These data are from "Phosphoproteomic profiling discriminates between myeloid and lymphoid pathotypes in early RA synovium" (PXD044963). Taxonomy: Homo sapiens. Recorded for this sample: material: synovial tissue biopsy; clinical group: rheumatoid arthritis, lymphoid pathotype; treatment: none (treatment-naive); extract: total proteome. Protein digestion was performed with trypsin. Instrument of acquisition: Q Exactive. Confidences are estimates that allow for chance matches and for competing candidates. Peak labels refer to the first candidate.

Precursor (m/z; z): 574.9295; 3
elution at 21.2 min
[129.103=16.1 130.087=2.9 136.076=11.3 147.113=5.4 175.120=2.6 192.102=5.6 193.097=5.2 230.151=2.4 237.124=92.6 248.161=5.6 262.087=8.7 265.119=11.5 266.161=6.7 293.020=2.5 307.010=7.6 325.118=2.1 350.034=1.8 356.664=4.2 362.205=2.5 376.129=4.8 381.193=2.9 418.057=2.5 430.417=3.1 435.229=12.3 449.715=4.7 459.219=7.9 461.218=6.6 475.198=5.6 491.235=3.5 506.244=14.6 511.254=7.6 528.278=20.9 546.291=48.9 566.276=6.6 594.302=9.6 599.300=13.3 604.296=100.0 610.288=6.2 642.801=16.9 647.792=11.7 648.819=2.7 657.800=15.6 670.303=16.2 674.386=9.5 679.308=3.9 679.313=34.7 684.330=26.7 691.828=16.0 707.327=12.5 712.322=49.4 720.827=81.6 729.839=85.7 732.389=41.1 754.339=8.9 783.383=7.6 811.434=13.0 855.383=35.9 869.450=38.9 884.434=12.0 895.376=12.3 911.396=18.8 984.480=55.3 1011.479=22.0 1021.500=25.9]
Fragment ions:
y1-H2O	129.103
y1-NH3	130.087
imm(Y)	136.076
y1	147.113
y2-H2O	230.151
a2	237.124
y2	248.161
int. TC(cam)	262.087
b2	265.119
y3	362.205
int. TC(cam)N	376.129
y7++	435.229
int. TC(cam)NV	475.198
y5-H2O	528.278
y5	546.291
y10++	599.300
y11-H2O++	670.303
y11++	679.313
y12-H2O++	720.827
y12++	729.839
y6	732.389
y7	869.450
y8	984.480
Top candidate: TYTC(cam)NVDHK(cm)PSNTK - favoured, 70%
Precursor neutral mass: 1721.767 Da